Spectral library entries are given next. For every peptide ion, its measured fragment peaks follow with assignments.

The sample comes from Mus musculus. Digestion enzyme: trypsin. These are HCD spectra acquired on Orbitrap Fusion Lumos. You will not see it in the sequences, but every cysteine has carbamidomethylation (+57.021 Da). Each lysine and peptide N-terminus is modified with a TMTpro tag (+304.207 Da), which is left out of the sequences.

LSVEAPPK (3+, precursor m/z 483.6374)
(102.055,153) Imm-E
(110.071,196)
(120.081,396)
(136.076,89)
(147.076,166)
(149.119,99)
(149.129,92)
(149.137,242)
(149.147,554)
(149.157,307)
(149.166,200)
(149.175,125)
(149.193,103)
(157.134,119)
(158.092,422)
(175.119,177)
(178.260,534)
(185.129,249)
(186.087,813)
(218.114,106)
(219.149,214)
(229.093,132)
(230.171,197)
(238.083,224)
(240.134,122)
(262.119,81)
(272.172,102)
(274.691,531) y2 2+
(281.161,115)
(282.145,160)
(283.104,140)
(299.172,1000)
(300.131,281)
(305.214,241) tag ion
(309.121,105)
(323.215,289) y3 2+
(323.718,396)
(351.167,95)
(368.193,111)
(370.209,158)
(380.192,89)
(388.288,140)
(404.282,102)
(418.298,279) b1
(422.205,109)
(451.321,620) y1
(487.319,124) b2-H2O
(494.274,205)
(505.332,340) b2
(509.305,291)
(548.373,814) y2
(586.389,114) b3-H2O
(594.392,92)
(604.399,325) b3
(622.388,195)
(645.428,155) y3
(646.429,156)
(721.401,342)
(733.444,338) b4
(734.445,557)
(750.447,150)
(804.480,114) b5
(805.485,172)
(868.467,95)
Probability correct: 0.99

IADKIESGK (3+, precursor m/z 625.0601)
(110.072,101)
(136.076,166)
(149.133,92)
(149.142,144)
(149.153,159)
(149.162,84)
(158.964,71)
(175.119,77)
(178.259,185)
(210.025,128)
(225.043,85)
(230.171,427)
(239.095,101)
(305.215,250) tag ion
(323.226,127)
(388.288,123)
(390.304,74) a1
(402.731,114)
(418.299,197) b1
(451.321,360) y1
(497.283,63)
(508.342,137) y2
(518.836,115) b4 2+
(548.375,216)
(558.811,70)
(559.311,120)
(567.320,94)
(567.823,141)
(588.406,89)
(590.348,164)
(591.352,213)
(592.823,260)
(595.375,149) y3
(603.357,77)
(603.689,116)
(604.362,207) b3
(616.353,101)
(635.407,146) y6 2+
(639.899,89) b6 2+
(645.427,99)
(646.430,106)
(687.474,67)
(713.395,109)
(724.417,124) y4
(728.437,125) y8 2+
(790.431,65)
(822.501,185)
(834.435,65)
(835.437,97)
(848.015,77)
(849.516,67)
(857.018,379)
(858.524,821)
(859.025,1000)
(1030.520,73)
(1487.879,64)
(1552.901,113)
(1554.890,74)
(1556.908,66)
(1557.920,69)
(1558.913,237)
(1560.919,237)
(1562.934,156)
(1564.931,119)
Probability correct: 0.99

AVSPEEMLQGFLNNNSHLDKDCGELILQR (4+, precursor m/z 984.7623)
(102.055,81) Imm-E
(104.053,172) Imm-M
(120.081,87) Imm-F
(175.119,208) y1
(178.261,971)
(227.103,148) internal-PE
(230.170,143)
(242.149,131) internal-LQ
(303.178,71) y2
(305.215,133) tag ion
(321.201,58)
(333.157,84) internal-QGF
(348.259,54) a1
(356.145,369) internal-PEE
(376.252,209) b1
(394.727,107)
(416.262,133) y3
(443.178,57) internal-SPEE
(459.250,217)
(459.751,304)
(475.321,368) b2
(497.381,53)
(542.291,124)
(544.341,147) b3-H2O
(562.353,915) b3
(597.245,54)
(642.431,94) y5
(673.852,138)
(674.353,163)
(768.430,119) y10 2+
(788.449,383) b5
(825.942,103) y11 2+
(828.494,124) y7
(882.487,59) y12 2+
(882.983,104) y12 2+ iso1
(889.492,81) a6
(917.491,1000) b6
(951.012,69) y13 2+
(951.522,114) y13 2+ iso1
(952.008,94)
(964.173,71)
(988.526,236) y8
(994.533,79) y14 2+
(995.641,60)
(1020.536,85) a7
(1048.347,68)
(1048.530,384) b7
(1052.055,67)
(1091.529,66)
(1103.555,94) y9
(1109.068,78)
(1149.575,64)
(1157.590,119)
(1161.612,188) b8
(1165.600,129) y17 2+
(1212.280,70)
(1222.640,150)
(1316.172,70)
(1324.678,257)
(1371.699,75)
(1379.720,67)
(1380.194,114)
(1536.865,112)
(1955.116,63)
Probability correct: 0.99

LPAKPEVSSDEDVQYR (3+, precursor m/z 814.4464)
(149.118,45)
(149.127,76)
(149.136,128)
(149.146,276)
(149.156,181)
(149.165,126)
(149.173,56)
(173.150,56)
(175.119,175) y1
(178.261,271)
(227.103,66) internal-PE
(230.170,256)
(248.194,61)
(304.231,79)
(305.215,432) tag ion
(323.225,41)
(388.288,162)
(390.303,409) a1
(417.296,72)
(418.299,1000) b1
(431.204,54)
(466.242,42) y3
(475.321,51)
(495.852,59)
(509.349,54)
(509.850,329) b4 2+
(532.343,99)
(565.310,624) y4
(573.406,47)
(586.389,112) b3
(601.401,253) internal-PAK
(622.901,76) b6 2+
(658.433,41)
(672.431,58) b7 2+
(680.336,141) y5
(730.366,43)
(782.945,294)
(792.404,74)
(809.379,304) y6
(816.975,47) b10 2+
(827.491,44) internal-PAKPE
(858.562,47)
(863.575,116)
(928.474,53) y13 2+
(939.009,164) b12 2+
(988.541,47) b13 2+
(1011.435,89) y8
(1012.018,50)
(1012.518,710) y15 2+
(1098.467,193) y9
(1106.576,54)
(1141.097,52)
(1141.596,92)
(1143.604,193)
(1197.537,205) y10
(1326.581,62) y11
(1408.764,49)
(1423.635,730) y12
(1459.724,74)
(1782.136,42)
(1863.895,54)
(1864.885,68)
(1867.901,62)
(1868.905,113)
Probability correct: 0.99

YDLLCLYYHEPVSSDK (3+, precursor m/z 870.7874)
(110.071,619) Imm-H
(136.076,458) Imm-Y
(169.134,56) internal-PV-CO
(175.119,49)
(178.258,220)
(178.267,39)
(197.129,33) internal-PV
(230.170,111)
(232.177,51)
(239.114,82) internal-HE-CO
(249.098,70) internal-HE-H2O
(267.109,199) internal-HE
(273.135,86) internal-YH-CO
(274.122,40) internal-LC
(301.130,154) internal-YH
(305.215,131) tag ion
(388.289,60)
(405.239,97)
(430.172,107) internal-YHE
(439.751,129)
(451.320,418) y1
(464.193,53) internal-YYH
(468.279,85) b1
(485.256,187)
(486.221,34) internal-PVSSD
(496.292,121)
(541.797,70)
(566.346,116) y2
(583.305,265) b2
(601.820,48) y8 2+
(653.378,128) y3
(696.389,347) b3
(707.369,30)
(724.393,81)
(740.412,337) y4
(759.394,50)
(759.896,60)
(773.390,68) b9 2+
(773.891,113) b9 2+ iso1
(809.474,487) b4
(824.417,33)
(837.910,81) b10 2+
(838.414,160) b10 2+ iso1
(839.481,86) y5
(878.496,257)
(886.457,33)
(918.522,57) y6-H2O
(935.991,39)
(936.534,1000) y6
(941.510,61) a5
(969.505,479) b5
(991.580,91)
(1047.568,84) y7-H2O
(1054.594,40) a6
(1065.574,135) y7
(1082.589,405) b6
(1202.636,86) y8
(1217.661,60) a7
(1226.107,61)
(1229.120,51)
(1245.651,336) b7
(1380.719,43) a8
(1408.720,155) b8
(1409.720,179) b8 iso1
Probability correct: 0.99